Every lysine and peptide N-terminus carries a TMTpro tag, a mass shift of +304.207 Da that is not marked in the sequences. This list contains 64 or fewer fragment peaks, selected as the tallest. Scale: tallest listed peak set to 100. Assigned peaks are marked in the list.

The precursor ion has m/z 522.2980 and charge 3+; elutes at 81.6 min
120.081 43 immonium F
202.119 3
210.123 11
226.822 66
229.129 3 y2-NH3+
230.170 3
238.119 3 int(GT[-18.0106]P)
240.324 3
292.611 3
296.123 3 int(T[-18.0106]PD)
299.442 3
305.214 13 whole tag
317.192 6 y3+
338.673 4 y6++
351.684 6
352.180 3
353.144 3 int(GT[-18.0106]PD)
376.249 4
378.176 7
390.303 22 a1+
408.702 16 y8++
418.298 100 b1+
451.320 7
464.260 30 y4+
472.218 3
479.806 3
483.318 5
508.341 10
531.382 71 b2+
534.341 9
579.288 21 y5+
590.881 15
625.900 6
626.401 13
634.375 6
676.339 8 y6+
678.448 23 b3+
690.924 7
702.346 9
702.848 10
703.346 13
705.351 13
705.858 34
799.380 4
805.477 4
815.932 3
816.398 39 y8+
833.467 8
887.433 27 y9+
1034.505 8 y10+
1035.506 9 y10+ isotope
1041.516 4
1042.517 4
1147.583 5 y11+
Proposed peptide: IIFAGT[-18.0106]PDFAAR 90%
Mods: dehydration on T6
Molecular formula: C68[13C]7H114N16[15N]2O18
Calculated mass: 1563.8734 Da
Precursor error: -0.8 ppm
Share of listed intensity explained: 60%
Backbone bonds with an ion: 8 of 11
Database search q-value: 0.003
Neutral mass: 1563.872 Da
Order not fixed by the main ion series: G5-T6, A10-R12

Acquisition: Protease: trypsin. The mass spectrometer used for acquisition was Orbitrap Fusion Lumos.